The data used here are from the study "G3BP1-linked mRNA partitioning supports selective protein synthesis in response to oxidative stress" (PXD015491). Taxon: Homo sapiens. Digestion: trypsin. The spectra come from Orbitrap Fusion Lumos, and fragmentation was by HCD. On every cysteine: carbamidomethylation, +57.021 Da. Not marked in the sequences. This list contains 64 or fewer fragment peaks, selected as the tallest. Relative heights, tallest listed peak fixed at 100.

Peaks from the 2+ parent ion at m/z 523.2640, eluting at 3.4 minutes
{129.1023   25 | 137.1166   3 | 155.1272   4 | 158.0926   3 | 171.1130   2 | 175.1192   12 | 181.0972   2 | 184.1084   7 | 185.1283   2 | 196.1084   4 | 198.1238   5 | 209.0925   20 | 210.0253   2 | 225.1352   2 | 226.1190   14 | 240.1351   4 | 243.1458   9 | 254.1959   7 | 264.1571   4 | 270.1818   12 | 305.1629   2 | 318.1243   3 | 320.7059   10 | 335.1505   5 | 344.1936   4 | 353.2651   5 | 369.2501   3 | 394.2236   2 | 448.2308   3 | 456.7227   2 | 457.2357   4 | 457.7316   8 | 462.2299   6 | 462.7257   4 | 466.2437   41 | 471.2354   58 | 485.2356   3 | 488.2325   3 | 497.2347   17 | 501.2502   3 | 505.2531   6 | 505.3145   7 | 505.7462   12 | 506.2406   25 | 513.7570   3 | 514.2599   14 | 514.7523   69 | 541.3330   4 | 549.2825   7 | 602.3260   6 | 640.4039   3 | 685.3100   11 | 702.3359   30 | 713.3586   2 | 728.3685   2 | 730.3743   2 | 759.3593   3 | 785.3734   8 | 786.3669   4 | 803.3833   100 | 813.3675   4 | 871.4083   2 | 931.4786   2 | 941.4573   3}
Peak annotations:
| m/z | ion |
|---|---|
| 803.3833 | y6 |
| 514.7523 | p-NH3(2+) |
| 466.2437 | y7(2+) |
| 702.3359 | y5 |
| 226.1190 | b2-NH3 |
| 514.2599 | p-H2O(2+) |
| 175.1192 | y1 |
| 685.3100 | y5-NH3 |
| 243.1458 | b2 |
| 457.7316 | y7-NH3(2+) |
| 785.3734 | y6-H2O |
| 549.2825 | y4 |
| 335.1505 | y2 |
| 457.2357 | y7-H2O(2+) |
| 344.1936 | b3 |
| 448.2308 | y3 |
| 318.1243 | y2-NH3 |
| 158.0926 | y1-NH3 |
| 225.1352 | b2-H2O |
| 931.4786 | y7 |
| 871.4083 | b7 |
Sequences that fit:
- NKTH(ox)TLCR (confidence 90%)
Formula: C41H72N16O14S
Theoretical neutral mass: 1044.5135 Da
Precursor mass error: -0.0 ppm
Matched intensity: 54%
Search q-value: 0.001
Protein: Large ribosomal subunit protein eL37 (RPL37, P61927)
Residues: 13-20
Protein's organism: Homo sapiens
Neutral mass: 1044.513 Da
Order taken from the database: none